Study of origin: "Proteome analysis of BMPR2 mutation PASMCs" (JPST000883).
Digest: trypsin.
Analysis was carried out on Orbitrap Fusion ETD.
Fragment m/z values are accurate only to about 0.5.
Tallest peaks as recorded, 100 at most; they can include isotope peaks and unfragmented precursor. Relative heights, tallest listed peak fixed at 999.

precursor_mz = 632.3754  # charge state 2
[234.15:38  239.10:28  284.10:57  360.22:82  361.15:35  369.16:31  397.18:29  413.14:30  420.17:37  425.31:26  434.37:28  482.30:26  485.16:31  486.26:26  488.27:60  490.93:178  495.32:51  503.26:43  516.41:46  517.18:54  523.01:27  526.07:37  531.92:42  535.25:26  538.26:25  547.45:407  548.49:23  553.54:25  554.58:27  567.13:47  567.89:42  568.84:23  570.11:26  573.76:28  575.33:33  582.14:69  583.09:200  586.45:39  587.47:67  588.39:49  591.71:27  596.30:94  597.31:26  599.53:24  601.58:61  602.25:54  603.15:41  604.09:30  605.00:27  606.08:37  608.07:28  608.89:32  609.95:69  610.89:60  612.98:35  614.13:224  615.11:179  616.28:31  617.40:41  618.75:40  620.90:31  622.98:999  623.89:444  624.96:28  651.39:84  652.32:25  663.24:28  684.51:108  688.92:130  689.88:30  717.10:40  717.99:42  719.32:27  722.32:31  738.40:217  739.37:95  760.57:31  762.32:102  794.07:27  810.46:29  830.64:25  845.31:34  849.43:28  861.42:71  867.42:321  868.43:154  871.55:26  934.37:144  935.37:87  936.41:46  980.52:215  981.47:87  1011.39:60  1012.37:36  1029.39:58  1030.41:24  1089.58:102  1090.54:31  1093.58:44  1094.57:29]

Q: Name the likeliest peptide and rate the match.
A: VAIIESYKGKR
Match confidence: 99%

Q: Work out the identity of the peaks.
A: 360.22 (y3), 488.27 (y4), 651.39 (y5), 738.40 (y6), 867.42 (y7), 980.52 (y8), 490.93 (y8²⁺), 1093.58 (y9), 547.45 (y9²⁺), 583.09 (y10²⁺), 284.10 (b3), 397.18 (b4), 1089.58 (b10), 849.43 (y7-H2O), 596.30 (b6-NH3), 622.98 (precursor-H2O²⁺), 597.31 (b6-NH3 iso1), 652.32 (y5 iso1), 739.37 (y6 iso1), 868.43 (y7 iso1), 981.47 (y8 iso1), 1090.54 (b10 iso1), 1094.57 (y9 iso1)

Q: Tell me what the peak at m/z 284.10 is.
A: For m/z 284.10, the assignment is b3: the first 3 residues (VAI), charge 1+.

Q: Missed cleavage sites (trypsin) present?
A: n = 2; after K8 and K10.